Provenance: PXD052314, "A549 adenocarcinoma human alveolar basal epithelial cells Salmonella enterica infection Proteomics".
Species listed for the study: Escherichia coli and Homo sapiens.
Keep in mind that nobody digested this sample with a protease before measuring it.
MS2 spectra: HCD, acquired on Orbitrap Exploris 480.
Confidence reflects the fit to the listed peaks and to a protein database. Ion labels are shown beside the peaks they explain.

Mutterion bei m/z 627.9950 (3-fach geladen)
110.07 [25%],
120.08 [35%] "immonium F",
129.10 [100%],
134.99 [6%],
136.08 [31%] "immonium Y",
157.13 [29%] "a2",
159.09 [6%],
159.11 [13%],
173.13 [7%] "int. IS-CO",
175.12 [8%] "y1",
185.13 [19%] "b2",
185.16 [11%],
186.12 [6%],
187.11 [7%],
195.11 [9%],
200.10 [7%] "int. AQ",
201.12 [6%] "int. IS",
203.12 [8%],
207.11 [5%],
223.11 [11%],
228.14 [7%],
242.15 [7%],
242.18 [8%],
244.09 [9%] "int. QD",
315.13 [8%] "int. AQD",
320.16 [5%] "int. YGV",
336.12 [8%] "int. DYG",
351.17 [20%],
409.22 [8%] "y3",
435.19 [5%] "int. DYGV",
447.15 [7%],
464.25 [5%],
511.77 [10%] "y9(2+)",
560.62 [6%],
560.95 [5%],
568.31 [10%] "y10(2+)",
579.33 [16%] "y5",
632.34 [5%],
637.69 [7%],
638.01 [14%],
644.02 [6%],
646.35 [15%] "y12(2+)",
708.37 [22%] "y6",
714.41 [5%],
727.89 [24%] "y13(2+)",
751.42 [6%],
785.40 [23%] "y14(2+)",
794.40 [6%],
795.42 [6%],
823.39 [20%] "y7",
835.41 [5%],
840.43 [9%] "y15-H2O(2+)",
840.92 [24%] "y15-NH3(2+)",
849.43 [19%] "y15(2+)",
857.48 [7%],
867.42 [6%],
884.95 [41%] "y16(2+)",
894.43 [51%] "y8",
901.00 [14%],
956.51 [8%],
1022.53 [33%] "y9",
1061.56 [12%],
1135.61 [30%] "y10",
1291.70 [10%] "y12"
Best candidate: IAQDYGVLKADEGISFR
Match confidence: 99%
Runners-up: none close
Mods: none
Explained intensity: 59%
Cleavages seen: 13 of 16
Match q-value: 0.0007
Protein match: Peroxiredoxin-1 (PRDX1, Q06830)
Precursor neutral mass: 1880.963 Da
Order taken from the database: G6-V7, G13-I14, S15-F16